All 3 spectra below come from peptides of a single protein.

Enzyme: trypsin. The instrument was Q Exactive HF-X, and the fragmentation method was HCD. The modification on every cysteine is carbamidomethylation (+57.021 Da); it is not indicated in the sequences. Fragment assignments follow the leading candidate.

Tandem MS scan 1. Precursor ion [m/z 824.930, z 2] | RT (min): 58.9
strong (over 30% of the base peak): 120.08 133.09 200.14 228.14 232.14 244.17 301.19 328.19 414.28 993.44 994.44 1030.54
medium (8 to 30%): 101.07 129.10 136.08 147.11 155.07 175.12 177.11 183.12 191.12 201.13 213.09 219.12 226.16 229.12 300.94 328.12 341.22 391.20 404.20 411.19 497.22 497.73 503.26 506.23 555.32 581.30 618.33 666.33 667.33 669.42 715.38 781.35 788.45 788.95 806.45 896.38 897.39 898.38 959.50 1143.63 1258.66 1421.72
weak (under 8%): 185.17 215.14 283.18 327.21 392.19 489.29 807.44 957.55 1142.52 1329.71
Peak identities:
- 175.12: y1+
- 489.29: y4+
- 618.33: y5+
- 959.50: y8+
- 1030.54: y9+
- 1143.63: y10+
- 1258.66: y11+
- 1421.72: y12+
- 228.14: b2+
- 391.20: b3+
- 506.23: b4+
- 200.14: a2+
- 136.08: immonium Y
Suggested sequence: NLYDIANNLESNLR [firm, 99%]

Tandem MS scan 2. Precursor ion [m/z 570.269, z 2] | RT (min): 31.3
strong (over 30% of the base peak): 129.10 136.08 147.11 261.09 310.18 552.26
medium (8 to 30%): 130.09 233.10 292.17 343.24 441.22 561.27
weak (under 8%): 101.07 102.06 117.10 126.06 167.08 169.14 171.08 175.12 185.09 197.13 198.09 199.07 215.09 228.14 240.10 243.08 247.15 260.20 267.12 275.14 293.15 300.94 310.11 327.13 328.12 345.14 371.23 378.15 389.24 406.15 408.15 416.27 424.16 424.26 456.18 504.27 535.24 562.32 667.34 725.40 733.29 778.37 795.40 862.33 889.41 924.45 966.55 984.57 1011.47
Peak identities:
- 147.11: y1+
- 260.20: y2+
- 389.24: y3+
- 504.27: y4+
- 667.34: y5+
- 795.40: y6+
- 924.45: y7+
- 345.14: b3+
- 129.10: y1-H2O+
- 130.09: y1-NH3+
- 371.23: y3-H2O+
- 778.37: y6-NH3+
- 198.09: b2-H2O+
- 199.07: b2-NH3+
- 327.13: b3-H2O+
- 328.12: b3-NH3+
- 456.18: b4-NH3+
- 733.29: b6-H2O+
- 862.33: b7-H2O+
- 101.07: a1+
- 561.27: precursor-H2O++
- 408.15: internal YN(deam)E
- 102.06: immonium E
- 136.08: immonium Y
Suggested sequence: QSEQYN(deam)ELK [good, 90%]

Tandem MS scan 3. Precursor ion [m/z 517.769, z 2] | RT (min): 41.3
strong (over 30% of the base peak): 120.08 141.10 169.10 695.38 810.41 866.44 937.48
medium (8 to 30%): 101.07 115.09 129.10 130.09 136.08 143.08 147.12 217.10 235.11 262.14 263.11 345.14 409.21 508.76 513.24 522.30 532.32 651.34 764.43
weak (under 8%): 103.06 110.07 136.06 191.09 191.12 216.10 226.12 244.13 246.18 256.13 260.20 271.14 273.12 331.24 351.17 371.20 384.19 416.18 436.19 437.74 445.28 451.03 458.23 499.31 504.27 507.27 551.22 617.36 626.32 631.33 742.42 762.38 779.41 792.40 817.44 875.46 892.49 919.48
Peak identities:
- 147.12: y1+
- 262.14: y2+
- 409.21: y3+
- 522.30: y4+
- 651.34: y5+
- 779.41: y6+
- 866.44: y7+
- 937.48: y8+
- 169.10: b2+
- 256.13: b3+
- 384.19: b4+
- 513.24: b5+
- 626.32: b6+
- 129.10: y1-H2O+
- 130.09: y1-NH3+
- 244.13: y2-H2O+
- 762.38: y6-NH3+
- 141.10: a2+
- 508.76: precursor-H2O++
- 216.10: internal SQ
- 235.11: internal FD-CO
- 263.11: internal FD
- 345.14: internal SQE
- 371.20: internal QEL
- 416.18: internal ASQE
- 458.23: internal SQEL
- 101.07: immonium Q
- 120.08: immonium F
Suggested sequence: PASQELFDK [firm, 99%]

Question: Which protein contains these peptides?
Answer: UPF0342 protein BTBSAS_90085 (yheA, A0A1D2L2L8, Brochothrix thermosphacta).

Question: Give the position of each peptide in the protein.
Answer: NLYDIANNLESNLR (4-17), QSEQYNELK (18-26), PASQELFDK (36-44).

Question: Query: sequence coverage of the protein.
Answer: The peptides include 32 of the 119 residues of the protein (27%).